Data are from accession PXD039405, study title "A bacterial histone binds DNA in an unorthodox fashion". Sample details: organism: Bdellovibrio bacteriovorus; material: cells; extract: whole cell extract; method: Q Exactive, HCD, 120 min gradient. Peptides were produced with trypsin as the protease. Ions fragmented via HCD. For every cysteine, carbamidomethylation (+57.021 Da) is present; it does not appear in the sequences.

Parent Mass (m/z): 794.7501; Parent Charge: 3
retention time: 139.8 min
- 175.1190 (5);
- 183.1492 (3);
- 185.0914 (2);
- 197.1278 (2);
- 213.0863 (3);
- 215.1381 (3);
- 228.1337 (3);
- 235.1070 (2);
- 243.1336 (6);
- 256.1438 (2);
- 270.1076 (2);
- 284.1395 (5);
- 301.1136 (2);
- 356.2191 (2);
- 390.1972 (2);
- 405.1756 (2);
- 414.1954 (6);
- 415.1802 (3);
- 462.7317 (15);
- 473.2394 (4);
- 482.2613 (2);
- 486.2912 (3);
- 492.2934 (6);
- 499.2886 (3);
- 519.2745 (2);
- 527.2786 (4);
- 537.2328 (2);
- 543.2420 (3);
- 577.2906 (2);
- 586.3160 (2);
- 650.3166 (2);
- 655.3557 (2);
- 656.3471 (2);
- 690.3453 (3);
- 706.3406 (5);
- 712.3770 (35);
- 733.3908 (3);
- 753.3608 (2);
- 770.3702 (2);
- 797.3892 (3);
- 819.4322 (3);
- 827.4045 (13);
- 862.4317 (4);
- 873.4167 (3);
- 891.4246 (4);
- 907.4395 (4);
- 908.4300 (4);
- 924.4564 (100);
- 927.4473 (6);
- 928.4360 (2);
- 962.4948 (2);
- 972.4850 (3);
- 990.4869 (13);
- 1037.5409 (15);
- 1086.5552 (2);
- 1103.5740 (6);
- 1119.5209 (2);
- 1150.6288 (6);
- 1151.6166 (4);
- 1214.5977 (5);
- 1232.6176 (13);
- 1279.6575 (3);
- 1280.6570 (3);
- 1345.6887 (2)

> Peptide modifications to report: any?
No, there is none to report.

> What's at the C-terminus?
Arginine (R).

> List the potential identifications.
LGQDIYGSGVLEILPDGYGFLR
P(correct): 99%
Other contenders: none found

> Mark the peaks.
y1+ = 175.12, internal-PD-CO = 185.09, internal-PD = 213.09, internal-LE-CO = 215.14, internal-LE = 243.13, internal-PDG = 270.11, internal-GQD = 301.11, internal-LEI = 356.22, b4+ = 414.20, y8++ = 462.73, y4+ = 492.29, a5+ = 499.29, y9++ = 519.27, b5+ = 527.28, y5+ = 655.36, b6+ = 690.35, y6+ = 712.38, y7+ = 827.40, b9-H2O+ = 873.42, b9+ = 891.42, y8+ = 924.46, a10+ = 962.49, b10-H2O+ = 972.49, b10+ = 990.49, y9+ = 1037.54, b11-NH3+ = 1086.56, b11+ = 1103.57, y10+ = 1150.63, b12-H2O+ = 1214.60, b12+ = 1232.62, y11+ = 1279.66, y11+ M+1 = 1280.66, b13+ = 1345.69

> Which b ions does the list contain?
b4, b5, b6, b9, b10, b11, b12 and b13.